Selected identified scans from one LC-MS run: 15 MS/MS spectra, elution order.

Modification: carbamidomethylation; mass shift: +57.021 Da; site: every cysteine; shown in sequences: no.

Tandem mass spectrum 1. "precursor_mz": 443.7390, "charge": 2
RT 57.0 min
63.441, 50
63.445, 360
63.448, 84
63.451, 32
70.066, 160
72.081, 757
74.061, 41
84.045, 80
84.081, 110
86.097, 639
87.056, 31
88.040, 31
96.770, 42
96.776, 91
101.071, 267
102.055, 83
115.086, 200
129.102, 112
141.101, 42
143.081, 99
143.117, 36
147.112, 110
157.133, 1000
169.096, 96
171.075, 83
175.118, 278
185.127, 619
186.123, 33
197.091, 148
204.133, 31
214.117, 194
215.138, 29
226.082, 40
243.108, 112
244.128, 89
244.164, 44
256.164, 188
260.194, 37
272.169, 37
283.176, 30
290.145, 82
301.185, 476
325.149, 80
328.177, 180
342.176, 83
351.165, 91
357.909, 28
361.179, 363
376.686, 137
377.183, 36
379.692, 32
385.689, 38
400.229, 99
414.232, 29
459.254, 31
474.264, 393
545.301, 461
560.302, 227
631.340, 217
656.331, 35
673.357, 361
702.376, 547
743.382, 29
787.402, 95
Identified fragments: 175.12 y(1), 290.15 y(2), 361.18 y(3), 474.26 y(4), 545.30 y(5), 673.36 y(6), 787.40 y(7), 214.12 b(2), 342.18 b(3), 656.33 y(6)-NH3, 328.18 y(6)-H2O++, 385.69 y(7)-NH3++, 197.09 b(2)-NH3, 325.15 b(3)-NH3, 186.12 a(2), 72.08 immonium V, 84.05 immonium Q-NH3, 86.10 immonium L/I, 87.06 immonium N, 88.04 immonium D, 101.07 immonium Q
Top candidate: VNQAIADR [high]
Formula: C36H63N13O13; Bond coverage: 7 of 7
Likely co-fragmented peptide: ALAAGTTPGK, charge 2, m/z 443.75; its peaks: 147.11 y(1), 185.13 b(2), 204.13 y(2), 256.16 b(3), 301.19 y(3), 560.30 y(6), 631.34 y(7), 702.38 y(8)

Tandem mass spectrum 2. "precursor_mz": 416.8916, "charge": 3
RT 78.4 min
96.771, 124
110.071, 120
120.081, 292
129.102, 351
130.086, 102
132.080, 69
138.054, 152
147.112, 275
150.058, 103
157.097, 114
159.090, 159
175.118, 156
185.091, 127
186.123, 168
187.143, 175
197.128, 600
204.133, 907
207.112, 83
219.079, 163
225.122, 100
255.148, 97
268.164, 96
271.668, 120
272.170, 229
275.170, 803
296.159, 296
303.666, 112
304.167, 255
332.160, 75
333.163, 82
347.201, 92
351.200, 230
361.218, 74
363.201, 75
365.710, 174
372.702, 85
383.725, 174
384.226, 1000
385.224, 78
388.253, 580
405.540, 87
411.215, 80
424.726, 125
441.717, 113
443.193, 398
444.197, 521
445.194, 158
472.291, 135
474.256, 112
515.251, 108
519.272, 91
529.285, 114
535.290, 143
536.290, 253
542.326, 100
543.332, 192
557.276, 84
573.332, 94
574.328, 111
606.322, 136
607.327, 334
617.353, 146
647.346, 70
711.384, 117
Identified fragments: 175.12 y(1), 347.20 y(3), 574.33 y(5), 711.38 y(6), 424.73 y(7)++, 272.17 a(2), 411.22 parent-NH3+++, 110.07 immonium H, 159.09 immonium W
Top candidate: WLTHHNLATR [fairly high]
Formula: C56H85N19O14; Bond coverage: 5 of 9

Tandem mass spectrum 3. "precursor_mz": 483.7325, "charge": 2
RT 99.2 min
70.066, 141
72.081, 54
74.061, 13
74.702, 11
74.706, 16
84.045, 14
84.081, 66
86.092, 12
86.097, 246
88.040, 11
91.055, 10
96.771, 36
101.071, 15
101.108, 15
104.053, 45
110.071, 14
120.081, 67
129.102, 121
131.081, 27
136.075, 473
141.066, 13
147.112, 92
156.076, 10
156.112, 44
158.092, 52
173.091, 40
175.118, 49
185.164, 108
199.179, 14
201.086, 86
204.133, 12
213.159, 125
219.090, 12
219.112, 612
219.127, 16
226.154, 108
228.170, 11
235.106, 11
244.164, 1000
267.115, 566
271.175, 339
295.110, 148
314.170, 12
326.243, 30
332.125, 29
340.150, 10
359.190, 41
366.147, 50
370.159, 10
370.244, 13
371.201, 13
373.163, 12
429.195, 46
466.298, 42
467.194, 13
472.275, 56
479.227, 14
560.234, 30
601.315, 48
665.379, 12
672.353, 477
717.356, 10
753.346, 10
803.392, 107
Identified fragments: 147.11 y(1), 244.16 y(2), 359.19 y(3), 472.28 y(4), 601.32 y(5), 672.35 y(6), 803.39 y(7), 295.11 b(2), 366.15 b(3), 129.10 y(1)-H2O, 226.15 y(2)-H2O, 267.12 a(2), 173.09 AE-CO internal, 201.09 AE internal, 314.17 AEI internal, 332.13 MAE internal, 429.20 AEID internal, 70.07 immonium P, 84.05 immonium E-H2O, 84.08 immonium K-NH3, 86.10 immonium L/I, 88.04 immonium D, 101.11 immonium K, 104.05 immonium M, 136.08 immonium Y
Top candidate: YMAEIDPK [high]
Formula: C43H67N9O14S; Bond coverage: 7 of 7

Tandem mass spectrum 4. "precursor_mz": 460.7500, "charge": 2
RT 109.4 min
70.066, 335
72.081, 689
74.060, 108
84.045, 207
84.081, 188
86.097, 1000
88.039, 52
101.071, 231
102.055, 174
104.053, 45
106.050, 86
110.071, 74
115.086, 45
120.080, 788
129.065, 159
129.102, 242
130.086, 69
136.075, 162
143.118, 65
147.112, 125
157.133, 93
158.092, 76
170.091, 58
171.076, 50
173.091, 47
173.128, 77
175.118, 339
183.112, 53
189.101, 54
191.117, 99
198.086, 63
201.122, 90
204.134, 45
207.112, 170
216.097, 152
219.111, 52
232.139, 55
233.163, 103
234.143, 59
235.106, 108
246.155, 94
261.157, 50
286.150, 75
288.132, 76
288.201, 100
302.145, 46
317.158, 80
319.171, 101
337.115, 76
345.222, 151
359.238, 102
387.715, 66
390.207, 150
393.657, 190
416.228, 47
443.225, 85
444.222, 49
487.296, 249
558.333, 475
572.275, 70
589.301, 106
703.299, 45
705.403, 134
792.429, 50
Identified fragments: 175.12 y(1), 246.16 y(2), 359.24 y(3), 487.30 y(4), 558.33 y(5), 705.40 y(6), 792.43 y(7), 129.07 b(2), 216.10 b(3), 158.09 y(1)-NH3, 387.72 y(7)-H2O++, 416.23 y(8)-H2O++, 198.09 b(3)-H2O, 101.07 a(2), 191.12 FA-CO internal, 207.11 SF-CO internal, 219.11 FA internal, 235.11 SF internal, 84.05 immonium Q-NH3, 86.10 immonium L/I, 120.08 immonium F
Top candidate: AGSFAQLAR [high]
Formula: C40H65N13O12; Bond coverage: 7 of 8

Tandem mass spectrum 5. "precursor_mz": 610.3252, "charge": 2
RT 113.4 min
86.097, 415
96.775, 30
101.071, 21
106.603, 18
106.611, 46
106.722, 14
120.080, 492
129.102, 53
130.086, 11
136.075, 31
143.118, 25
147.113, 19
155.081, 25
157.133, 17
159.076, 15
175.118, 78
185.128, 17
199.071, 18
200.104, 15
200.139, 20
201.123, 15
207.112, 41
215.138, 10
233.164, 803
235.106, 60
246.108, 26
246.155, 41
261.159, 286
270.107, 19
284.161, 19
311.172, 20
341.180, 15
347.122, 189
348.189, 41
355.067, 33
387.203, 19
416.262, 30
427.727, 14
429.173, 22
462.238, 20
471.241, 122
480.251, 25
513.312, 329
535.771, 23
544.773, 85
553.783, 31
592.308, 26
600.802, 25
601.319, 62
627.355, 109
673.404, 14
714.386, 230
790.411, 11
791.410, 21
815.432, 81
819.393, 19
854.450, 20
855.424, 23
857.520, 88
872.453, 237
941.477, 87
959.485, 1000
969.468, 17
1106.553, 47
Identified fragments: 175.12 y(1), 246.16 y(2), 416.26 y(4), 513.31 y(5), 627.36 y(6), 714.39 y(7), 815.43 y(8), 872.45 y(9), 959.49 y(10), 480.25 y(10)++, 1106.55 y(11), 553.78 y(11)++, 261.16 b(2), 348.19 b(3), 854.45 y(9)-H2O, 855.42 y(9)-NH3, 427.73 y(9)-H2O++, 941.48 y(10)-H2O, 471.24 y(10)-H2O++, 544.77 y(11)-H2O++, 387.20 b(4)-H2O, 233.16 a(2), 601.32 parent-H2O++, 155.08 PG internal, 157.13 LA-CO internal, 159.08 GT internal, 185.13 LA internal, 207.11 FS-CO internal, 235.11 FS internal, 246.11 SGT internal, 86.10 immonium L/I, 120.08 immonium F
Top candidate: LFSGTSNPGLAR [high]
Formula: C53H86N16O17; Bond coverage: 10 of 11

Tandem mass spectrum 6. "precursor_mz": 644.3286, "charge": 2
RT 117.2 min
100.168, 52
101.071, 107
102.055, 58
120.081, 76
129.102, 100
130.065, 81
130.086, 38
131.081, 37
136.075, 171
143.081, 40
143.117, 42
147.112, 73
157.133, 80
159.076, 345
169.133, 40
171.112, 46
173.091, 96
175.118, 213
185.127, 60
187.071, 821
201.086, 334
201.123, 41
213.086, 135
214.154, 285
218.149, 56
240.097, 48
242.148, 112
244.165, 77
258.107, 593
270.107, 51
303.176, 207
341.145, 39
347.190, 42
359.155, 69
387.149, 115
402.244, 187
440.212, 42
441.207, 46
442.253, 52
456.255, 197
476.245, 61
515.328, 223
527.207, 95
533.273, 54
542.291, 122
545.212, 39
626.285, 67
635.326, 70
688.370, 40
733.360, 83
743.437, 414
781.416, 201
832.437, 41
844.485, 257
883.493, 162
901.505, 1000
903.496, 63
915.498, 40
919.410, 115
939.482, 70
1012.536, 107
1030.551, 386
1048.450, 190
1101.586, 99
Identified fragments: 175.12 y(1), 303.18 y(2), 402.24 y(3), 515.33 y(4), 743.44 y(6), 844.49 y(7), 901.51 y(8), 1030.55 y(9), 1101.59 y(10), 187.07 b(2), 258.11 b(3), 387.15 b(4), 883.49 y(8)-H2O, 442.25 y(8)-H2O++, 1012.54 y(9)-H2O, 542.29 y(10)-H2O++, 240.10 b(3)-H2O, 527.21 b(6)-H2O, 159.08 a(2), 359.16 a(4), 635.33 parent-H2O++, 143.08 AA internal, 173.09 AE-CO internal, 201.09 AE internal, 201.12 TV internal, 101.07 immonium Q, 102.06 immonium E
Top candidate: DAAEGTVELVQR [high]
Formula: C53H90N16O21; Bond coverage: 9 of 11

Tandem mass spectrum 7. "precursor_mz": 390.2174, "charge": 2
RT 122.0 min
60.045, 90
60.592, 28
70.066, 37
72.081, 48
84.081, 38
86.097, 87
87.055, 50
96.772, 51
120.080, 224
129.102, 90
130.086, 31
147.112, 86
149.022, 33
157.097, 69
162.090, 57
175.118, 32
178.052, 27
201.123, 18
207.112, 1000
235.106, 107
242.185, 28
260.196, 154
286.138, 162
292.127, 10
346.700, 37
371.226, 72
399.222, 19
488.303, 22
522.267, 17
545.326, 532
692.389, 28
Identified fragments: 147.11 y(1), 260.20 y(2), 488.30 y(4), 545.33 y(5), 692.39 y(6), 346.70 y(6)++, 235.11 b(2), 292.13 b(3), 129.10 y(1)-H2O, 130.09 y(1)-NH3, 242.19 y(2)-H2O, 371.23 y(3)-H2O, 60.05 a(1), 207.11 a(2), 157.10 GV internal, 286.14 GVE internal, 399.22 GVEL internal, 72.08 immonium V, 84.08 immonium K-NH3, 86.10 immonium L/I, 120.08 immonium F
Top candidate: SFGVELK [high]
Formula: C36H58N8O11; Bond coverage: 5 of 6

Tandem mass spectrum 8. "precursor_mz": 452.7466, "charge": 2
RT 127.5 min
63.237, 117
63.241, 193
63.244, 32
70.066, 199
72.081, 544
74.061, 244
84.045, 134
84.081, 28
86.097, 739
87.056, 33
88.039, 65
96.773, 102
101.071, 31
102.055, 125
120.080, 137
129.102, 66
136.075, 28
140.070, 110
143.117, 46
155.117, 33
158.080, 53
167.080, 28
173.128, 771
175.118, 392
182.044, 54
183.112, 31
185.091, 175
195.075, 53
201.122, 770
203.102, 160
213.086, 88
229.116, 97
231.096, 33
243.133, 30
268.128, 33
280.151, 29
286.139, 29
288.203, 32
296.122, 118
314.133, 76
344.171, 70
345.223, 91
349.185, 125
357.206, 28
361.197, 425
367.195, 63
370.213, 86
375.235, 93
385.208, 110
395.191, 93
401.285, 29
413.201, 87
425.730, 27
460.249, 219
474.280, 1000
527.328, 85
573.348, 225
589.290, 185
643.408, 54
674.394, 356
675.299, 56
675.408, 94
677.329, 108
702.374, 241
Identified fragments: 175.12 y(1), 361.20 y(2), 474.28 y(3), 573.35 y(4), 674.39 y(5), 231.10 b(2), 344.17 y(2)-NH3, 213.09 b(2)-H2O, 314.13 b(3)-H2O, 413.20 b(4)-H2O, 102.06 a(1), 203.10 a(2), 173.13 TV-CO internal, 183.11 TV-H2O internal, 201.12 TV internal, 72.08 immonium V, 74.06 immonium T, 84.05 immonium E-H2O, 86.10 immonium L/I
Top candidate: ETTVLWR [high]
Formula: C41H65N11O12; Bond coverage: 5 of 6

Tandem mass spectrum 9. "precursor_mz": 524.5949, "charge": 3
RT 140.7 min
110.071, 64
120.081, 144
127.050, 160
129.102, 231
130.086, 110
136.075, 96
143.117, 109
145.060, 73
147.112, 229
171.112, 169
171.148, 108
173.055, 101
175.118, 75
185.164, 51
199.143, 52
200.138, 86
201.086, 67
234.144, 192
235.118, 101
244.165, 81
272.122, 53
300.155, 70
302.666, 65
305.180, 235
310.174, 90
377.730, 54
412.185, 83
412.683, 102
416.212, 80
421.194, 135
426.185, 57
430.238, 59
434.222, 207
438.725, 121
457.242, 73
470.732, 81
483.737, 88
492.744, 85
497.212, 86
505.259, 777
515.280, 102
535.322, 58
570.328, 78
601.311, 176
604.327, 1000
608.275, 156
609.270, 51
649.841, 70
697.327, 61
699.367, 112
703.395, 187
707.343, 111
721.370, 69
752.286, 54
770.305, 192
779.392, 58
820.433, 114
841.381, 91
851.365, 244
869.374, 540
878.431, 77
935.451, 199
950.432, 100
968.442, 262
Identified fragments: 147.11 y(1), 234.14 y(2), 305.18 y(3), 434.22 y(4), 505.26 y(5), 604.33 y(6), 302.67 y(6)++, 703.40 y(7), 601.31 y(11)++, 649.84 y(12)++, 173.06 b(2), 770.31 b(7), 869.37 b(8), 968.44 b(9), 129.10 y(1)-H2O, 130.09 y(1)-NH3, 416.21 y(4)-H2O, 851.37 b(8)-H2O, 426.19 b(8)-H2O++, 950.43 b(9)-H2O, 145.06 a(2), 841.38 a(8), 143.12 VA-CO internal, 171.11 VA internal, 171.15 VV-CO internal, 199.14 VV internal, 201.09 AE internal, 235.12 PH internal, 272.12 AEA internal, 300.16 VAE internal, 497.21 PHFD internal, 110.07 immonium H, 120.08 immonium F
Top candidate: GDTPHFDVVVAEASK [high]
Formula: C69H106N18O24; Bond coverage: 11 of 14

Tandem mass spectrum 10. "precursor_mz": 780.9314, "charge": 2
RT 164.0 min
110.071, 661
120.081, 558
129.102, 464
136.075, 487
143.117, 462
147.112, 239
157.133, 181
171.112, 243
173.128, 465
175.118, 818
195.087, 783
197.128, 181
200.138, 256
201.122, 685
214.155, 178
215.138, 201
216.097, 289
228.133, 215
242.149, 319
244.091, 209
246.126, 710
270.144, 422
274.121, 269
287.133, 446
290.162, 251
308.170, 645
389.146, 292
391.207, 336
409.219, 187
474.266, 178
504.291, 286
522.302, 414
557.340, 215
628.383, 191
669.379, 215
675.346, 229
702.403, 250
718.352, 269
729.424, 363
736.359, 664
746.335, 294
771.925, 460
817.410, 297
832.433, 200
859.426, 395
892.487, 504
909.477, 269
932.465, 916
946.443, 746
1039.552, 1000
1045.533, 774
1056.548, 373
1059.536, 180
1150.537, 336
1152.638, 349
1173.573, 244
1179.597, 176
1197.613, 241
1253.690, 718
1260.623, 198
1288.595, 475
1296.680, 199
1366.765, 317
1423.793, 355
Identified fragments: 175.12 y(1), 557.34 y(5), 628.38 y(6), 729.42 y(7), 892.49 y(8), 1039.55 y(9), 1152.64 y(10), 1253.69 y(11), 1366.77 y(12), 1423.79 y(13), 195.09 b(2), 308.17 b(3), 409.22 b(4), 522.30 b(5), 832.43 b(7), 290.16 b(3)-H2O, 391.21 b(4)-H2O, 504.29 b(5)-H2O, 771.93 parent-H2O++, 143.12 GI-CO internal, 171.11 GI internal, 197.13 IT-H2O internal, 215.14 IT internal, 270.14 TAP internal, 110.07 immonium H, 120.08 immonium F, 136.08 immonium Y
Top candidate: HGITIFYTAPTAIR [high]
Formula: C73H113N19O19; Bond coverage: 10 of 13

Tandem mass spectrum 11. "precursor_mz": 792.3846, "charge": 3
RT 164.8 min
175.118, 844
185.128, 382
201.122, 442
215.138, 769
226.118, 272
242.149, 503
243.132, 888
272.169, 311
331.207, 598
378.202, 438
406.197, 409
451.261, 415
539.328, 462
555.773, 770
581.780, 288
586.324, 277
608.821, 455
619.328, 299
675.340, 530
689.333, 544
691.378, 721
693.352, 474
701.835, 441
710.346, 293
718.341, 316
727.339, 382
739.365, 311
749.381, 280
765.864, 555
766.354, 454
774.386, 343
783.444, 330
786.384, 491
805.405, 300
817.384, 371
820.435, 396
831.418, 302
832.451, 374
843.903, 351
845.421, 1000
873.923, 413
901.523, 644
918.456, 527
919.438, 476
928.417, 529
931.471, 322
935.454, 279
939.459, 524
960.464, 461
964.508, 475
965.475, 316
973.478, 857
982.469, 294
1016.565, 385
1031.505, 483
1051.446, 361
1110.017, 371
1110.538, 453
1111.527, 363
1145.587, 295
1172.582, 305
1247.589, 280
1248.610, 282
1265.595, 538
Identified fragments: 175.12 y(1), 331.21 y(3), 689.33 y(6), 845.42 y(8), 973.48 y(9), 1110.54 y(10), 555.77 y(10)++, 805.41 y(15)++, 1265.60 b(12), 701.84 b(13)++, 765.86 b(14)++, 843.90 b(16)++, 1247.59 b(12)-H2O, 786.38 parent-H2O+++
Top candidate: (-17.03)-QLTSTDHGDLTLHQGVWGDGVR [fairly high]
Formula: C102H155N31O35; Bond coverage: 7 of 21

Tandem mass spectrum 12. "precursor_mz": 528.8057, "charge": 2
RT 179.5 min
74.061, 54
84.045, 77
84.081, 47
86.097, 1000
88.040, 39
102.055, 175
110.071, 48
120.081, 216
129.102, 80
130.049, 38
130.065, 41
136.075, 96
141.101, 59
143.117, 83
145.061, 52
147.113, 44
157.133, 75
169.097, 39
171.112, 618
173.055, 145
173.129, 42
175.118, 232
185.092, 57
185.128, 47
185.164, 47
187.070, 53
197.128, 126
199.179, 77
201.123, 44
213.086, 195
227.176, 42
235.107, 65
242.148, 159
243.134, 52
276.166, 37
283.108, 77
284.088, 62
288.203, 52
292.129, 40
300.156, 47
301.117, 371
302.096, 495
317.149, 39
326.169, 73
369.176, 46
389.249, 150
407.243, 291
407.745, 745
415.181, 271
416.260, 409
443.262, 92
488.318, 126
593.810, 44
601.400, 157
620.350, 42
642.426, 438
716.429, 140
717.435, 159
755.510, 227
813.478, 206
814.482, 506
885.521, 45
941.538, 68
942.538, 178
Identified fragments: 175.12 y(1), 288.20 y(2), 416.26 y(4), 642.43 y(6), 755.51 y(7), 173.06 b(2), 302.10 b(3), 415.18 b(4), 284.09 b(3)-H2O, 88.04 a(1), 145.06 a(2), 242.15 LGA internal, 300.16 GEL internal, 84.05 immonium E-H2O, 86.10 immonium L/I, 102.06 immonium E
Top candidate: DGELILGALR [high]
Formula: C46H81N13O15; Bond coverage: 6 of 9

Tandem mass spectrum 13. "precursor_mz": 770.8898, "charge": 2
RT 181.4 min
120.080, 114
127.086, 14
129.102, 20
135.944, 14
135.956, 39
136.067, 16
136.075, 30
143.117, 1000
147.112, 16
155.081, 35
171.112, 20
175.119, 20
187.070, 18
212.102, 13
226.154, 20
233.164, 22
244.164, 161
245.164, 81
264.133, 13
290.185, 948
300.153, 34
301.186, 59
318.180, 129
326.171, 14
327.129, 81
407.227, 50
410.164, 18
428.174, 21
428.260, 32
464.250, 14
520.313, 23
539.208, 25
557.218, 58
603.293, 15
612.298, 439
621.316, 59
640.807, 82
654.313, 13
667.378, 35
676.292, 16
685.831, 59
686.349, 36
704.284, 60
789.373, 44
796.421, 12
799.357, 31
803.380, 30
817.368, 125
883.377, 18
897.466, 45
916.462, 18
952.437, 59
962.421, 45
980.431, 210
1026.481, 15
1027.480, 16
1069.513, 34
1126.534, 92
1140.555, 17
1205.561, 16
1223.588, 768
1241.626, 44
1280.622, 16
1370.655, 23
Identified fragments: 175.12 y(1), 428.26 y(4), 803.38 y(7), 916.46 y(8), 1241.63 y(11), 621.32 y(11)++, 187.07 b(2), 300.15 b(3)
Top candidate: DALPDLLNTCPVGR [fairly high]
Formula: C65H109N19O22S; Bond coverage: 6 of 13

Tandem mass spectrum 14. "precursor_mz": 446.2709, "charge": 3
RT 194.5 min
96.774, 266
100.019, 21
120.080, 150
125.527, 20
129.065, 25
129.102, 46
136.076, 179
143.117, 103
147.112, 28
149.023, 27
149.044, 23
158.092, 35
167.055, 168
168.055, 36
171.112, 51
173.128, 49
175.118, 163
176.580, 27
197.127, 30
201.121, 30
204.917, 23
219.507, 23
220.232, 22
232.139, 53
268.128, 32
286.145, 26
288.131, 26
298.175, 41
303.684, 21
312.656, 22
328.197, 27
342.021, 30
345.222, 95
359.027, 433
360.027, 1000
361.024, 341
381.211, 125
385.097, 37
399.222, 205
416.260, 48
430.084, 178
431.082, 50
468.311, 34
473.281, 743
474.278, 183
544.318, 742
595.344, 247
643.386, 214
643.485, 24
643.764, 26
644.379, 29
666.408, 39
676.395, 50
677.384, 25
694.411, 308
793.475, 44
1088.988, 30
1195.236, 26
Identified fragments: 175.12 y(1), 232.14 y(2), 345.22 y(3), 416.26 y(4), 473.28 y(5), 544.32 y(6), 643.39 y(7), 399.22 b(4), 595.34 b(6), 694.41 b(7), 793.48 b(8), 158.09 y(1)-NH3, 328.20 y(3)-NH3, 268.13 b(3)-H2O, 381.21 b(4)-H2O, 676.40 b(7)-H2O, 171.11 a(2), 129.07 AG internal, 173.13 SI-CO internal, 197.13 PV internal, 201.12 SI internal, 298.18 PSI internal
Top candidate: TPSIPVVVAGALGR [high]
Formula: C60H105N17O17; Bond coverage: 9 of 13

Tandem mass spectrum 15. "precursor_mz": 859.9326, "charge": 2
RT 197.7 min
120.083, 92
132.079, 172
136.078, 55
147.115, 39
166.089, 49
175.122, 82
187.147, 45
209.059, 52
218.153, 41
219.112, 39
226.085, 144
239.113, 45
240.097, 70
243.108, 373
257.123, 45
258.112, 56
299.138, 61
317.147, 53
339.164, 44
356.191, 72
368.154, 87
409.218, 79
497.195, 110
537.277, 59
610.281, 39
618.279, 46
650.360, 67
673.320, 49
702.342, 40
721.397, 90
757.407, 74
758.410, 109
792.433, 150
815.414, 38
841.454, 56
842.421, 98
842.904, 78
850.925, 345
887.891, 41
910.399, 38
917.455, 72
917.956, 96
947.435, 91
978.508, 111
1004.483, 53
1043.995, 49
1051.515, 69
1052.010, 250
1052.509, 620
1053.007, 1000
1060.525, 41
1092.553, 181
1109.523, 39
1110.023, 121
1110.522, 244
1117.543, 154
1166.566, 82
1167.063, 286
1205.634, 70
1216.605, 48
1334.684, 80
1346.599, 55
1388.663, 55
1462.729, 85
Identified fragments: 409.22 y(3), 537.28 y(4), 650.36 y(5), 721.40 y(6), 792.43 y(7), 978.51 y(8), 1092.55 y(9), 1205.63 y(10), 1334.68 y(11), 1462.73 y(12), 257.12 b(2), 239.11 b(2)-H2O, 240.10 b(2)-NH3, 368.15 b(3)-NH3, 497.20 b(4)-NH3, 610.28 b(5)-NH3, 910.40 b(7)-NH3, 850.93 parent-H2O++
Top candidate: QQQELNWAALQSFR [high]
Formula: C76H115N23O23; Bond coverage: 10 of 13

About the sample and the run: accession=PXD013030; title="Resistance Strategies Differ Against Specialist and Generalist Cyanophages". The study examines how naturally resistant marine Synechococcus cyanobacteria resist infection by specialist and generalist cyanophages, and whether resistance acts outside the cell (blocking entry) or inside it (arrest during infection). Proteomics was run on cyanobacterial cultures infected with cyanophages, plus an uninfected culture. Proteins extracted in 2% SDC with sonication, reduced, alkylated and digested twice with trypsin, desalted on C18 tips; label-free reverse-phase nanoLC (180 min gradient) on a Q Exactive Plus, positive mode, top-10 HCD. The sample: organism: Synechococcus; treatment: cyanophage infection. The digest was prepared with trypsin. Fragment ions were generated by HCD.